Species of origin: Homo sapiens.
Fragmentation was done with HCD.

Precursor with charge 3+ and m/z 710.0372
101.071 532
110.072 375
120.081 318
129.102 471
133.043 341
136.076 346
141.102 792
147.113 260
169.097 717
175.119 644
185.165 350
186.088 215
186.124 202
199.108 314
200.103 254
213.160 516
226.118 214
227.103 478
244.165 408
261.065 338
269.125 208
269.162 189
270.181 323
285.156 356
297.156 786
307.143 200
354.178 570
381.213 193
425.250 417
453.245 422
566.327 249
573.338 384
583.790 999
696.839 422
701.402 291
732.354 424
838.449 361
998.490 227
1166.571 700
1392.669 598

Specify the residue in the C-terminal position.
Arginine, written R.

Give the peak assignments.
y1 +R: 175.119
y5: 573.338
y7 +HQ: 838.449
y8 +C[Carbamidomethyl]: 998.490
y10 +PA: 1166.571
y10++: 583.790
y12 +PE: 1392.669
y12++: 696.839
y13++ +A: 732.354
b2 +PA: 169.097
b3 +Q: 297.156
b4 +G: 354.178
b5 +V: 453.245
b6 +L: 566.327
a2: 141.102
a3: 269.162
a5: 425.250
int VL-CO: 185.165
int QG: 186.088
int PE-CO: 199.108
int AQ: 200.103
int VL: 213.160
int PE: 227.103
int GVL: 270.181
int QGV: 285.156
immonium Q: 101.071
immonium H: 110.072
immonium C(cam): 133.043

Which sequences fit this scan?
{"PAQGVLVAPEPAC[Carbamidomethyl]HQGLLDR": "99%"}

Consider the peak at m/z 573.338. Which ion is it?
That peak, m/z 573.338, is y5: the last 5 residues (GLLDR), charge 1+.